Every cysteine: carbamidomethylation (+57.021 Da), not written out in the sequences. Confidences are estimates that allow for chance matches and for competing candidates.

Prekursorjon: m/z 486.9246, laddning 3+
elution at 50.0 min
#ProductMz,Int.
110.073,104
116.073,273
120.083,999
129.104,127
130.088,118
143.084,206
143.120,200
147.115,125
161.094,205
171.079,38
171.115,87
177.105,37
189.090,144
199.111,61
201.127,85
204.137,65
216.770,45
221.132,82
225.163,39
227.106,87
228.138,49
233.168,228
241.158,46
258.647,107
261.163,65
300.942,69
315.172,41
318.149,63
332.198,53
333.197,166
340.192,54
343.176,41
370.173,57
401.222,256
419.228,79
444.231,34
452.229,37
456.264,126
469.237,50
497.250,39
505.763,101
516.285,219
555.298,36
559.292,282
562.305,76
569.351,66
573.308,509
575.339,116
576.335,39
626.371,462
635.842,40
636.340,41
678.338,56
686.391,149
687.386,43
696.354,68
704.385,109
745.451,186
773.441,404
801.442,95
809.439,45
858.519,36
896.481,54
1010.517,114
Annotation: 147.115 y1 +K | 333.197 y2 +W | 559.292 y4 +PE | 696.354 y5 +H | 809.439 y6 +L | 896.481 y7 +S | 1010.517 y8 +N | 505.763 y8^2 | 562.305 y9^2 +L | 635.842 y10^2 +F | 189.090 b2 +ST | 129.104 y1-H2O | 130.088 y1-NH3 | 444.231 y3-H2O | 678.338 y5-H2O | 497.250 y8-NH3^2 | 171.079 b2-H2O | 318.149 b3-H2O | 161.094 a2 | 315.172 int(LNS) | 452.229 int(NSLH) | 110.073 immonium H | 120.083 immonium F | 636.340 y10^2 13C
Peptide call: STFLNSLHPEWK
ID confidence: 99%
Competing matches: none close
Modifications: none
Theoretical neutral mass: 1457.7303 Da
Precursor mass error: +14.8 ppm
Cleavages seen: 9 of 11
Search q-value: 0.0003
Source protein: Small ribosomal subunit biogenesis GTPase RsgA (rsgA, A0A1D2LHF2)
Organism: Brochothrix thermosphacta
Stretches of unproven order: S1-T2, P9-E10
Apparently also in the isolation window: RGEILGFLGPSGAGK [z=3] - 204.137 y2 | 332.198 y4 | 343.176 b3 | 419.228 y5 | 456.264 b4 | 516.285 y6 | 569.351 b5 | 573.308 y7 | 626.371 b6 | 686.391 y8 | 773.441 b7

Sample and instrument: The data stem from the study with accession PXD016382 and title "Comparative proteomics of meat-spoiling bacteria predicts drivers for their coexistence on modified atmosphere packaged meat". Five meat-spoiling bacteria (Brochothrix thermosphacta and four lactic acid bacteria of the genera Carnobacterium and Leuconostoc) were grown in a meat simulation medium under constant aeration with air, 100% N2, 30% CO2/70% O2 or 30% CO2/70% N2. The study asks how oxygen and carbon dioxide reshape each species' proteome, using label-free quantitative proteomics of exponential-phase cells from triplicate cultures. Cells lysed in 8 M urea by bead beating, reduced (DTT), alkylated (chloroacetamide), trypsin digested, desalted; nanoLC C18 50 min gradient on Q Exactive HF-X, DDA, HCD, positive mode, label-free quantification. Sample conditions: material: bacterial cells; medium: meat simulation medium; time: exponential growth phase. Digest: trypsin. These are HCD spectra acquired on Q Exactive HF-X.